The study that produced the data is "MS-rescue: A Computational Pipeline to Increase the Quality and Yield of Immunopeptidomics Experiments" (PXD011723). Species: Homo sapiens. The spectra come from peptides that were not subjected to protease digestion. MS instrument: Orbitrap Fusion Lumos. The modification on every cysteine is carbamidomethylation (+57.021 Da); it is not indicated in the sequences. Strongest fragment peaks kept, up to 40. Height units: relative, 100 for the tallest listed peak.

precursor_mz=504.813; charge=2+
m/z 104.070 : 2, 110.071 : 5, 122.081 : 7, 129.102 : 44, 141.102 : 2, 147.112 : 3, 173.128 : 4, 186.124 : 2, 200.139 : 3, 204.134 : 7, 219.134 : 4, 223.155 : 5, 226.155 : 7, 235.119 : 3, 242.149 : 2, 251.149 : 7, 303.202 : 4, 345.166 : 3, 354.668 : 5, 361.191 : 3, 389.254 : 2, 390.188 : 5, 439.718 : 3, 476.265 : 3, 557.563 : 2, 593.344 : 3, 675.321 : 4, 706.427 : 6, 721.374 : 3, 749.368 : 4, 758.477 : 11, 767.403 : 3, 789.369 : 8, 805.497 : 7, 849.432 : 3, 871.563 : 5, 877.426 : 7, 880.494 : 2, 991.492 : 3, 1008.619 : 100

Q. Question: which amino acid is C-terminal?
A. That is lysine (K).

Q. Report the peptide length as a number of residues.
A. 9 residues long.

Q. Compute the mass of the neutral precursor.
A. A neutral mass of 1007.611 Da follows from (m/z − 1.00728) × 2.

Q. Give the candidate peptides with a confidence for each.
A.
1. HLKDVIVGK, probability 99%

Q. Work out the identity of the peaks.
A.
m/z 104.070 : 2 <?>, 110.071 : 5 <H immonium>, 122.081 : 7 <?>, 129.102 : 44 <y1-18>, 141.102 : 2 <?>, 147.112 : 3 <y1>, 173.128 : 4 <?>, 186.124 : 2 <y2-18>, 200.139 : 3 <?>, 204.134 : 7 <y2>, 219.134 : 4 <?>, 223.155 : 5 <a2>, 226.155 : 7 <?>, 235.119 : 3 <?>, 242.149 : 2 <?>, 251.149 : 7 <b2>, 303.202 : 4 <y3>, 345.166 : 3 <?>, 354.668 : 5 <?>, 361.191 : 3 <?>, 389.254 : 2 <?>, 390.188 : 5 <?>, 439.718 : 3 <?>, 476.265 : 3 <b4-18>, 557.563 : 2 <?>, 593.344 : 3 <b5>, 675.321 : 4 <?>, 706.427 : 6 <b6>, 721.374 : 3 <?>, 749.368 : 4 <?>, 758.477 : 11 <y7>, 767.403 : 3 <?>, 789.369 : 8 <?>, 805.497 : 7 <b7>, 849.432 : 3 <?>, 871.563 : 5 <y8>, 877.426 : 7 <?>, 880.494 : 2 <?>, 991.492 : 3 <?>, 1008.619 : 100 <precursor>